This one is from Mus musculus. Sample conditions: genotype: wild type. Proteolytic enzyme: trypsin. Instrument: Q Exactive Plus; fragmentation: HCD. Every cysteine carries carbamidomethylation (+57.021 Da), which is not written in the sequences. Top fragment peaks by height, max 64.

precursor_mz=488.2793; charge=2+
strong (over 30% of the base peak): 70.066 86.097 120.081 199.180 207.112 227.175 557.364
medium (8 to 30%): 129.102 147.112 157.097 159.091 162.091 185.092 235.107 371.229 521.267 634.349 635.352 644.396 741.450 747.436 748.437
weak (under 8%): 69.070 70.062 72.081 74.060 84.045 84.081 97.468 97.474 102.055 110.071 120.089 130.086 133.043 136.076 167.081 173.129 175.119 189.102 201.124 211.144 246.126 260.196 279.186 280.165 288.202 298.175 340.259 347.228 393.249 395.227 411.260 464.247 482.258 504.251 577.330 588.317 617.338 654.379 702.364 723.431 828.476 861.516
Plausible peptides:
1. FSPSPLSIK (very strong)
Mods: none; Monoisotopic mass: 974.5437 Da; Precursor error: +0.4 ppm; Intensity explained: 59%; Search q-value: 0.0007; Species: Mus musculus; Precursor neutral mass: 974.544 Da; Residues the ladder does not order: P5-L6
Assignments: {"70.066": "immonium P", "84.081": "immonium K-NH3", "86.097": "immonium L/I", "120.081": "immonium F", "129.102": "y1-H2O", "130.086": "y1-NH3", "147.112": "y1", "157.097": "internal-SP-CO", "167.081": "internal-SP-H2O", "173.129": "internal-LS-CO", "185.092": "internal-SP", "201.124": "internal-LS", "207.112": "a2", "211.144": "internal-PL", "235.107": "b2", "260.196": "y2", "279.186": "y5++", "280.165": "internal-SPL-H2O", "298.175": "internal-SPL", "347.228": "y3", "371.229": "y7++", "395.227": "internal-PSPL", "411.260": "internal-PLSI", "482.258": "internal-PSPLS", "557.364": "y5", "644.396": "y6", "723.431": "y7-H2O", "741.450": "y7", "828.476": "y8"}
Likely also present: LLIIGTTSR, charge 2, m/z 487.31; its peaks: y1 175.119, b2 227.175, b3 340.259, y4 464.247, y5 521.267, y6 634.349, y7 747.436